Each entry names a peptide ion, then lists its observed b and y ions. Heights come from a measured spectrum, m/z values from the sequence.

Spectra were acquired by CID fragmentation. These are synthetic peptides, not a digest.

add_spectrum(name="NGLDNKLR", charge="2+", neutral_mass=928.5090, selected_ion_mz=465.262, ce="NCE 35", masses=[645.368, 408.240, 285.156, 530.341, 175.119, 379.730, 416.298, 400.183, 288.203, 755.405, 758.452, 265.674, 514.226, 172.072, 642.321, 323.188, 378.206, 815.473, 321.664], heights=[100, 74, 40, 40, 38, 38, 23, 21, 20, 16, 15, 13, 13, 12, 9, 8, 6, 4, 3], ion=["y5", "y7^2+", "b3", "y4", "y1", "y6^2+", "y3", "b4", "y2", "b7", "y6", "y4^2+", "b5", "b2", "b6", "y5^2+", "b7^2+", "y7", "b6^2+"])

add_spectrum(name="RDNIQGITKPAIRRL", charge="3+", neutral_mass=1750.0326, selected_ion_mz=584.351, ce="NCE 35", masses=[740.460, 684.342, 562.867, 797.426, 627.321, 732.426, 562.315, 557.388, 683.438, 898.474, 534.356, 725.478, 427.290, 499.262, 477.814, 272.135, 342.675, 363.243, 386.178, 449.741, 628.425, 654.375, 1026.569, 810.476, 853.573, 954.621, 314.164], heights=[100, 62, 57, 57, 30, 30, 27, 24, 24, 24, 22, 22, 19, 19, 16, 14, 11, 11, 11, 11, 8, 8, 8, 5, 5, 5, 3], ion=["y13^2+", "b6", "y10^2+", "b7", "b5", "b13^2+", "b10^2+", "y4", "y12^2+", "b8", "y9^2+", "y6", "y7^2+", "b4", "y8^2+", "b2", "b6^2+", "y6^2+", "b3", "b8^2+", "y5", "b12^2+", "b9", "b14^2+", "y7", "y8", "b5^2+"])

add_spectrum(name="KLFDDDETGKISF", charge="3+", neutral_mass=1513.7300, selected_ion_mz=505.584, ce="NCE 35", masses=[494.297, 675.333, 551.319, 482.717, 326.687, 432.193, 652.366, 166.086, 863.378, 734.336, 619.309, 631.817, 253.118, 389.255, 242.186, 575.275, 637.283, 366.202, 367.671, 391.208], heights=[100, 35, 22, 16, 13, 13, 13, 9, 8, 6, 5, 5, 4, 3, 2, 2, 2, 1, 1, 1], ion=["y4", "b12^2+", "y5", "b8^2+", "y6^2+", "b7^2+", "y6", "y1", "b7", "b6", "b5", "b11^2+", "y2", "b3", "b2", "b10^2+", "y11^2+", "y3", "b6^2+", "y7^2+"])